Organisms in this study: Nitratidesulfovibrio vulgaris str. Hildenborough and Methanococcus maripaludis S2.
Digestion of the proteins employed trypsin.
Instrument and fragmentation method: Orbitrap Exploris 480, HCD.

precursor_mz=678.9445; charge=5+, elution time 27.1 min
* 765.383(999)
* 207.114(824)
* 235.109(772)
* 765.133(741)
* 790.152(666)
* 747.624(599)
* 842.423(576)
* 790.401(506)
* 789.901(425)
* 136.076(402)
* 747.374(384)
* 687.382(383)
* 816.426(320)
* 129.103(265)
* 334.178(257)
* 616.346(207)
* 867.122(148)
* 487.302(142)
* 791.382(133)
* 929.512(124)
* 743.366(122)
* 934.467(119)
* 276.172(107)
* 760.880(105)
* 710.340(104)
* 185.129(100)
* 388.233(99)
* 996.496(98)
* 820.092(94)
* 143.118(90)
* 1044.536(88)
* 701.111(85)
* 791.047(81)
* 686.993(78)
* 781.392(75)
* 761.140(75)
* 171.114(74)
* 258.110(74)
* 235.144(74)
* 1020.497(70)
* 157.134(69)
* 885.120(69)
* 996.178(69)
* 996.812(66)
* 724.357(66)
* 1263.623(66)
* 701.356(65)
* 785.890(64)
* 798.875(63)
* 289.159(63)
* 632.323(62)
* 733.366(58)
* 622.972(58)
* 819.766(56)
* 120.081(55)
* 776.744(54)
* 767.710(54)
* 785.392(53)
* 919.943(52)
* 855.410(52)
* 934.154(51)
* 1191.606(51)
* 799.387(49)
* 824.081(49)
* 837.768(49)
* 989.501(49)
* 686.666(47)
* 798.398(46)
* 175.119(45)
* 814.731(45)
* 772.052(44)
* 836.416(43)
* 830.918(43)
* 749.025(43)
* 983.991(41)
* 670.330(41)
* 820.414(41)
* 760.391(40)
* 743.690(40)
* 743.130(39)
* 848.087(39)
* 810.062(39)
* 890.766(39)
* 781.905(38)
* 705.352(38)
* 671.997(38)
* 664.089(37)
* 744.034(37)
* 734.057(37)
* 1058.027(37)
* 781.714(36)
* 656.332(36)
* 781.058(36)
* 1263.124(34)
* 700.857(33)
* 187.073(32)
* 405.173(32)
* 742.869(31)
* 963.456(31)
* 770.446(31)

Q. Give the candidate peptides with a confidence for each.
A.
* AYVAGEFKPNAGAHSGRDWGKFDIEAEVVNR [almost certain, 99%]

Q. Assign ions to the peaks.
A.
175.119 y1
289.159 y2
388.233 y3
487.302 y4
616.346 y5
687.382 y6
816.426 y7
929.512 y8
1044.536 y9
1191.606 y10
781.905 y13^2
989.501 y17^2
1058.027 y18^2
772.052 y21^3
810.062 y22^3
1263.124 y23^2
842.423 y23^3
885.120 y24^3
235.109 b2
334.178 b3
207.114 a2
258.110 int AGE
120.081 imm(F)
136.076 imm(Y)
1263.623 y23^2 13C

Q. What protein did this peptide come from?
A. Sulfite reductase, dissimilatory-type subunit alpha (dsvA, P45574, Nitratidesulfovibrio vulgaris), residues 253 to 283.

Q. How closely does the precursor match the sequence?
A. The deviation from the calculated m/z of 678.9381 is +9.4 ppm.

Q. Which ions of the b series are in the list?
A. b2 and b3.